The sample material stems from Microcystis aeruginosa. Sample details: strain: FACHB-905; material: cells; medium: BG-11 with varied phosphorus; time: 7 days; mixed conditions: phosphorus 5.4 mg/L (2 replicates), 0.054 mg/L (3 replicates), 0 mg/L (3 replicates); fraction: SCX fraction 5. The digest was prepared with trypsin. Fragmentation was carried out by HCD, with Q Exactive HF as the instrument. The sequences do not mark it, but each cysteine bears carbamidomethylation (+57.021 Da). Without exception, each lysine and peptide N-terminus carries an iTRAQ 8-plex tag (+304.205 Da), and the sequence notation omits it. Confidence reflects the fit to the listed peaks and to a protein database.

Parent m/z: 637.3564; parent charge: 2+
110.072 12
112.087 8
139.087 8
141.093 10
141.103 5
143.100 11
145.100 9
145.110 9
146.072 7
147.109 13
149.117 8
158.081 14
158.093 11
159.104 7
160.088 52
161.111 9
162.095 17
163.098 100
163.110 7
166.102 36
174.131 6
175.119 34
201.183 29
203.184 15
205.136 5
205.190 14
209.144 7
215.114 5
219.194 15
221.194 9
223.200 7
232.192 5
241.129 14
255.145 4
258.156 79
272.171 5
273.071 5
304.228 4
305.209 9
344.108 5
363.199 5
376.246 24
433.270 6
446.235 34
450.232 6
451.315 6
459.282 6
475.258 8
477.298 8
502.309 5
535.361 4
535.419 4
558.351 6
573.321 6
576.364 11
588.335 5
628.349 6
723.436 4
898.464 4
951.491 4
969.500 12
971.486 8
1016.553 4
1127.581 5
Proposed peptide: ATVFSTSTR
How sure: high
Mods: only the fixed ones | Calculated mass: 1272.6981 Da | Precursor error: +0.1 ppm | Cleavages seen: 6 of 8 | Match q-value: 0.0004 | Protein match: Aconitate hydratase B (MAE_61240, B0JK92) | Organism: Microcystis aeruginosa | Observed mass: 1272.698 Da | Residues the ladder does not order: S5-T6, S7-T8
Peak identities:
mz,ion
112.087,imm R-17
158.093,y1-17
175.119,y1
258.156,y2-18
363.199,y3
376.246,b1
446.235,y4-18
477.298,b2
558.351,b3-18
576.364,b3
628.349,precursor-18^2
723.436,b4
898.464,y8